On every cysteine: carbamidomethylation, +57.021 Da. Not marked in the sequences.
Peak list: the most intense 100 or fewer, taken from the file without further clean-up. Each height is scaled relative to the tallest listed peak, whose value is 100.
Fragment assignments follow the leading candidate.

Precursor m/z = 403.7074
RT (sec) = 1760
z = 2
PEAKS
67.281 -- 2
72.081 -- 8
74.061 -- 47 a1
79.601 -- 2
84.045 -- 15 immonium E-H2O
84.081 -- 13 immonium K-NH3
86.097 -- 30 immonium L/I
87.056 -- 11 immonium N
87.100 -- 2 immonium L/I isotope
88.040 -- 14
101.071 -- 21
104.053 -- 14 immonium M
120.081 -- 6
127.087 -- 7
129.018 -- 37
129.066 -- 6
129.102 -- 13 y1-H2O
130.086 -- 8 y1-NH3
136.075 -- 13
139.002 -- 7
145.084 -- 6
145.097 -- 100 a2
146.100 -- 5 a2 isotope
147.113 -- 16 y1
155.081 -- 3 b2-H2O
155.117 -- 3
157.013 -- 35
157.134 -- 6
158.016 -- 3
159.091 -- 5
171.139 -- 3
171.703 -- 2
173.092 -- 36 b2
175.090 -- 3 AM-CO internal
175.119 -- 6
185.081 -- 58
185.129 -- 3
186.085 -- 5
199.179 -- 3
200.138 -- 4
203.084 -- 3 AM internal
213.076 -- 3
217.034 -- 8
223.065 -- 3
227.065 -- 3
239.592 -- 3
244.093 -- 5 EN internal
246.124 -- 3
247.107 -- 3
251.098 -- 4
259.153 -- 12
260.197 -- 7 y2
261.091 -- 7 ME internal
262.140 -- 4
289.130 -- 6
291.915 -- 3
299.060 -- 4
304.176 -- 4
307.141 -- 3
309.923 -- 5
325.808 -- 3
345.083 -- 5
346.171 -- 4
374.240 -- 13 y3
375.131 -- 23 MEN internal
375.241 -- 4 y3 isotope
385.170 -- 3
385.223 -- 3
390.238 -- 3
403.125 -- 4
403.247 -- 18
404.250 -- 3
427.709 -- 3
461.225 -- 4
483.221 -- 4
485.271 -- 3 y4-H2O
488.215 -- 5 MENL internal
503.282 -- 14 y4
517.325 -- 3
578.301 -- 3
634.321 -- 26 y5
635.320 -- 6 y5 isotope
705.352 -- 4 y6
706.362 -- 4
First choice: TAMENLK
Match probability: 0.99
Molecular formula: C33H59N9O12S | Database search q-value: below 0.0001 | Measured neutral mass: 805.400 Da

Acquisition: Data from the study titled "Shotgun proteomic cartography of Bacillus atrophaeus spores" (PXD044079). The biological material was derived from Bacillus atrophaeus ATCC 9372. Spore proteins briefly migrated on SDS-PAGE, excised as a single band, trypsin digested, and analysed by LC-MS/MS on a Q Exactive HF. Sample conditions: strain: ATCC 9372; material: spores; extract: SDS-PAGE single band, trypsin digest. For digestion, trypsin was used. Measured on Q Exactive HF.